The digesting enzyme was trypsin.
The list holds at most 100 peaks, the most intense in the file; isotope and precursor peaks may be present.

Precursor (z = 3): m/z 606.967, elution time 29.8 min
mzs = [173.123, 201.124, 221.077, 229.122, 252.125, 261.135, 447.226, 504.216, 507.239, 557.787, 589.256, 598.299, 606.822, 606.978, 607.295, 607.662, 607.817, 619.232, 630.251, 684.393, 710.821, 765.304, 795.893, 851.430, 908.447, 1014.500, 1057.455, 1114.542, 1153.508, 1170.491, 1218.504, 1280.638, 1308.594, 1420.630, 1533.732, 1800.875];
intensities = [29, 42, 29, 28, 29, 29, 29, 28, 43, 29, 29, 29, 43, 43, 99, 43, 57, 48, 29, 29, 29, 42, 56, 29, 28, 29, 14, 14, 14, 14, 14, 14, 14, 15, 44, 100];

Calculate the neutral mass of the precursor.
Computed: 1817.879 Da. Method: (m/z − 1.00728) × 3.

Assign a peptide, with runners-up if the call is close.
  EVGIHLNYKEDSC(cam)VR | 99%

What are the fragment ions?
261.135 is y4²⁺, 765.304 is y6, 447.226 is y7²⁺, 1170.491 is y9, 1420.630 is y11, 710.821 is y11²⁺, 1533.732 is y12, 795.893 is y13²⁺, 229.122 is b2, 504.216 is y4-NH3, 252.125 is y4-H2O²⁺, 619.232 is y5-NH3, 1153.508 is y9-NH3, 908.447 is b8-H2O, 1280.638 is b11-H2O, 201.124 is a2

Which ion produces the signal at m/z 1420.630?
m/z 1420.630 is y11: the last 11 residues (HLNYKEDSCVR), charge 1+.